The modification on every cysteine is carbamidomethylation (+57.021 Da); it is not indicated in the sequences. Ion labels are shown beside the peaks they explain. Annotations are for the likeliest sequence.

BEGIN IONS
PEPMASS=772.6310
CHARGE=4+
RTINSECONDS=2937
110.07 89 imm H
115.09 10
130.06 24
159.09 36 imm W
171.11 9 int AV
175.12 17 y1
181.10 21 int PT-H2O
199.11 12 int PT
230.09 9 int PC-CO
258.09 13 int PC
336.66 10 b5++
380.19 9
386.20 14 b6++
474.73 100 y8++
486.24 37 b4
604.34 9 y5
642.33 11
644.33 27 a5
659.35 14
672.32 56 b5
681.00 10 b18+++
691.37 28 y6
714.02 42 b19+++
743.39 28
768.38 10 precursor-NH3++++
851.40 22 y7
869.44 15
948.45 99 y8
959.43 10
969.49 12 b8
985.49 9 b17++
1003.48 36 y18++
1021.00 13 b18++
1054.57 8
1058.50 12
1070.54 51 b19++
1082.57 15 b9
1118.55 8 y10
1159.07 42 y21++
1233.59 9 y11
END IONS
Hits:
- RNSQWVPTLPNSSHHLDAVPCSTTINR (high, 99%)
Mods: only the fixed ones | Elemental formula: C131H207N43O42S | Share of listed intensity explained: 86% | Bonds covered: 13 of 26 | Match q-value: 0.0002 | Protein: SWI/SNF-related matrix-associated actin-dependent regulator of chromatin subfamily B member 1 (SMARCB1, Q12824) | Position in protein: 127-153

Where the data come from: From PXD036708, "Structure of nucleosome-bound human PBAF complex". This sample is of Homo sapiens origin. The sample: strain: Expi293F; material: purified recombinant PBAF complex bound to acetylated nucleosome; treatment: DSS cross-linking with ADP-BeF3. Enzyme used for proteolysis: trypsin. Fragment spectra were generated by HCD and measured on Q Exactive.